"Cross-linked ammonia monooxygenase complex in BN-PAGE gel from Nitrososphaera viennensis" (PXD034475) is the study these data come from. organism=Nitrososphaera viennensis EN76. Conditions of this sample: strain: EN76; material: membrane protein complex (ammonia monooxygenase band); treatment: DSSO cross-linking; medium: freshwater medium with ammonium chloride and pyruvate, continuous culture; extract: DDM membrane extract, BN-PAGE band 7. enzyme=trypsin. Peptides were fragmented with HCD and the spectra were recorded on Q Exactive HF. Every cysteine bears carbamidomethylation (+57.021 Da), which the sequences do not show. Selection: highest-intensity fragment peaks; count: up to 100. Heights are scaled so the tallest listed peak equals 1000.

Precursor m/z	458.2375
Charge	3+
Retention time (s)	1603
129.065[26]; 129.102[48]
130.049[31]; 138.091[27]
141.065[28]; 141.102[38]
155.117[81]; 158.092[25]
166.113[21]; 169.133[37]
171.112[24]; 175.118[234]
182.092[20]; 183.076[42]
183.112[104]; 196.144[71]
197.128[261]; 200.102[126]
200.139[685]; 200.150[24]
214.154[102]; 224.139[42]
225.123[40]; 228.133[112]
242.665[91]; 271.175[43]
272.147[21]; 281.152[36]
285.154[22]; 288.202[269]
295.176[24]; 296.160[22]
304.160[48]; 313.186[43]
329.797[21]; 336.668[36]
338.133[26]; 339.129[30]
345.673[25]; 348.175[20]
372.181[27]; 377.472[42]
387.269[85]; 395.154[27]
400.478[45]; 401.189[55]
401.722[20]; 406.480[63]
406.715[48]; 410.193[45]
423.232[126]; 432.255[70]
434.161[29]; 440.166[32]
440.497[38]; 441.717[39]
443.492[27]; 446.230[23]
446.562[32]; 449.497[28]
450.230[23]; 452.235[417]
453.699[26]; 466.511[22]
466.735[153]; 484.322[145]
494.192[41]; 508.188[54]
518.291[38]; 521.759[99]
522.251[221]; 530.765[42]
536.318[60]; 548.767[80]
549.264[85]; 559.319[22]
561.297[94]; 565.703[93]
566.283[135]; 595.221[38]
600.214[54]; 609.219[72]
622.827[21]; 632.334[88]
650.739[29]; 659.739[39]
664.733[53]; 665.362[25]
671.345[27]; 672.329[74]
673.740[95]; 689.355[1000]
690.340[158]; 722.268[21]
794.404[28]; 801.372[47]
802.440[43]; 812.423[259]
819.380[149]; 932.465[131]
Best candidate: QLAQLEEEKER
Conf.: 0.99
Theoretical neutral mass: 1371.6994 Da; Explained intensity: 35%; Bonds covered: 10 of 10; Protein: Chromosome segregation protein SMC (NVIE_003250, A0A060HLQ4); Protein positions: 839-849; Organism: Nitrososphaera viennensis; Neutral mass: 1371.691 Da
Interpreted peaks:
| m/z | ion |
|---|---|
| 452.235 | parent-H2O(3+) |
| 175.118 | y1 |
| 522.251 | y8-NH3(2+) |
| 690.340 | y5 |
| 466.735 | y7(2+) |
| 819.380 | y6 |
| 566.283 | y9(2+) |
| 932.465 | y7 |
| 423.232 | b4-H2O |
| 214.154 | a2 |
| 521.759 | y8-H2O(2+) |
| 561.297 | y4 |
| 672.329 | y5-H2O |
| 432.255 | y3 |
| 536.318 | b5-H2O |
| 401.189 | y6-H2O(2+) |
| 304.160 | y2 |
| 801.372 | y6-H2O |
| 410.193 | y6(2+) |
| 313.186 | b3 |
| 224.139 | b2-H2O |
| 530.765 | y8(2+) |
| 225.123 | b2-NH3 |
| 336.668 | y5-H2O(2+) |
| 281.152 | y4(2+) |
| 794.404 | b7-H2O |
| 665.362 | b6-H2O |
| 158.092 | y1-NH3 |
| 345.673 | y5(2+) |
| 295.176 | b3-H2O |
| 296.160 | b3-NH3 |
| 272.147 | y4-H2O(2+) |
| 622.827 | y10(2+) |